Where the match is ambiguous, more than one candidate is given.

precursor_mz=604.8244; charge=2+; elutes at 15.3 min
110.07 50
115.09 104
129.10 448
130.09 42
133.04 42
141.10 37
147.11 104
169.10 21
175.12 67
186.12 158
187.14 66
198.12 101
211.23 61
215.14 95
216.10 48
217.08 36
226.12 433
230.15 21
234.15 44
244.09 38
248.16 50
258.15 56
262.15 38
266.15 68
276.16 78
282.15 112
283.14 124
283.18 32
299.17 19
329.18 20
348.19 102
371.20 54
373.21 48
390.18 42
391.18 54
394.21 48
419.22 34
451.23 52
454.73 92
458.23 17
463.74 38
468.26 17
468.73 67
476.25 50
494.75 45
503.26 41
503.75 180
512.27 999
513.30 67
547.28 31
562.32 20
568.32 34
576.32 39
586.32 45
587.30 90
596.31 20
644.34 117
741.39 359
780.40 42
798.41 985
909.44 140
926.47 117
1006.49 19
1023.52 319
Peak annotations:
* 129.10 = y1-H2O
* 130.09 = y1-NH3
* 147.11 = y1
* 169.10 = b2-NH3
* 186.12 = b2
* 198.12 = internal-PQ-CO
* 226.12 = internal-PQ
* 234.15 = y2
* 266.15 = b3-NH3
* 283.14 = internal-PQG
* 283.18 = b3
* 348.19 = y4
* 371.20 = y8²⁺
* 394.21 = b4-NH3
* 451.23 = b5-NH3
* 454.73 = y10-H2O²⁺
* 463.74 = y10²⁺
* 468.26 = b5
* 476.25 = y5
* 503.26 = y11-H2O²⁺
* 503.75 = y11-NH3²⁺
* 512.27 = y11²⁺
* 547.28 = y6
* 576.32 = y12²⁺
* 596.31 = parent-NH3²⁺
* 644.34 = y7
* 741.39 = y8
* 780.40 = y9-H2O
* 798.41 = y9
* 909.44 = y10-NH3
* 926.47 = y10
* 1006.49 = y11-NH3
* 1023.52 = y11
What it could be:
  GKPQGPPAQGGSK (high, 99%)
Calculated mass: 1207.6309 Da
From protein: Basic salivary proline-rich protein 1 (PRB1, P04280)
Position in protein: 319-331
Protein's organism: Homo sapiens
Order not shown by the fragments: none

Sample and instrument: Species sampled: Homo sapiens. The sample: material: stimulated saliva; extract: LysC and trypsin digest; method: nano-LC C18 reversed phase, Q Exactive HF, top12 DDA HCD. Fragmentation method: HCD.